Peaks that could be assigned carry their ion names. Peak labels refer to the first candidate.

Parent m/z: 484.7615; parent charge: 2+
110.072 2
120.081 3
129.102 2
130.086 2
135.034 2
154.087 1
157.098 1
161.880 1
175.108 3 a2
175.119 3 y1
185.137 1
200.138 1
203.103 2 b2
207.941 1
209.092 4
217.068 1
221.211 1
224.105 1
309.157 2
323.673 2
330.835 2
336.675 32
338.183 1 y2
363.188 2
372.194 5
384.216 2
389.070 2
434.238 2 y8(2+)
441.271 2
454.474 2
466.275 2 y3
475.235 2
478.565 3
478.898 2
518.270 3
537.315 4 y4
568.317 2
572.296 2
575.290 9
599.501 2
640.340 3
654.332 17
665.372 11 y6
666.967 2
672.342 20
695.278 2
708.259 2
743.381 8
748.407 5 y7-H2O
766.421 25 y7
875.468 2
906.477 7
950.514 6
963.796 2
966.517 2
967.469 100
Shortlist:
  TTTGAAKYR (0.99)
Formula: C41H69N13O14
Monoisotopic mass: 967.5087 Da
Precursor mass error: -0.3 ppm
Bonds covered: 7 of 8
Source protein: NFX1-type zinc finger-containing protein 1 (ZNFX1, Q9P2E3)
Residues: 984-992
Protein's organism: Homo sapiens
Measured neutral mass: 967.508 Da

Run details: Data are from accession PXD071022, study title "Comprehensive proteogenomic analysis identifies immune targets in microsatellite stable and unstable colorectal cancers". Sample organism: Homo sapiens. Recorded for this sample: material: primary tumor tissue (colon); clinical group: colorectal adenocarcinoma; extract: HLA class I peptides (W6/32 immunoprecipitation). Protease digestion: not performed. The instrument was Orbitrap Ascend.